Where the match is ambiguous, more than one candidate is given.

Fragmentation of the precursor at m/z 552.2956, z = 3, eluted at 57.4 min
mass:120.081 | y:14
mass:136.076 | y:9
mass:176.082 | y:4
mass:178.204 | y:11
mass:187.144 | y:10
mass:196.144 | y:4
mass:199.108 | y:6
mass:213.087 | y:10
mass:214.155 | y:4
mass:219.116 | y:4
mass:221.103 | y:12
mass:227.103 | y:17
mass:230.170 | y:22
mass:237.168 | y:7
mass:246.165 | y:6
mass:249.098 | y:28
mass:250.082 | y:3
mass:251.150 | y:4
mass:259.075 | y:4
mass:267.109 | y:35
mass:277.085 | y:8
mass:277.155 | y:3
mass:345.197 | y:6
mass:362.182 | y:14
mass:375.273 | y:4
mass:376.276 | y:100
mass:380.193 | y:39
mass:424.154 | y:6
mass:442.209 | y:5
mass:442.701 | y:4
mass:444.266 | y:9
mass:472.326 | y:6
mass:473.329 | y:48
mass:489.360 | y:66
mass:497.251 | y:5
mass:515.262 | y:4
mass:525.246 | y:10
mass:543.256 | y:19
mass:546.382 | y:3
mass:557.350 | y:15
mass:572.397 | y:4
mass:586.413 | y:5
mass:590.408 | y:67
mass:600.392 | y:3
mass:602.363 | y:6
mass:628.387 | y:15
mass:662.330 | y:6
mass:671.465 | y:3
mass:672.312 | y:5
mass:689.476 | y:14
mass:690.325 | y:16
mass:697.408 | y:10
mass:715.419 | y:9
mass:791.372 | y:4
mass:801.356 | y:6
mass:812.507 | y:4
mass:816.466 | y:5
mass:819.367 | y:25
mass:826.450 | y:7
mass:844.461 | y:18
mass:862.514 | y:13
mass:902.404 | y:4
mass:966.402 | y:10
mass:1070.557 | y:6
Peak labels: 376.28 y1; 489.36 y2; 590.41 y3; 689.48 y4; 267.11 b2; 380.19 b3; 543.26 b4; 690.33 b5; 819.37 b6; 966.40 b7; 572.40 y3-H2O; 671.47 y4-H2O; 249.10 b2-H2O; 362.18 b3-H2O; 525.25 b4-H2O; 672.31 b5-H2O; 801.36 b6-H2O; 902.40 b7-CH4SO; 515.26 a4; 662.33 a5; 791.37 a6; 251.15 int HL; 259.08 int EM(+15.99)-H2O; 277.09 int EM(+15.99); 277.16 int LY; 424.15 int FEM(+15.99); 120.08 imm F; 136.08 imm Y; 230.17 tag ion
ID: EHLYFEM(+15.99)VTIK(+229.16)
Reliability: 99%
Mods: oxidation on M7 and a TMT 6/10/11-plex tag on K11
Molecular formula: C74[13C]4H120N15[15N]O21S
Error: +0.6 ppm
Explained intensity: 64%
Cleavages seen: 9 of 10
Protein's organism: Mus musculus
Precursor neutral mass: 1653.865 Da

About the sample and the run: The sample was prepared from Mus musculus. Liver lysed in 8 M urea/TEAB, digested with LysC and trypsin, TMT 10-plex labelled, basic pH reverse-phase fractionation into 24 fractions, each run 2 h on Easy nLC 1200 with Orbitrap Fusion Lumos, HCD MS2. Cleaved with trypsin. Spectra were acquired by HCD fragmentation; the instrument was Orbitrap Fusion Lumos.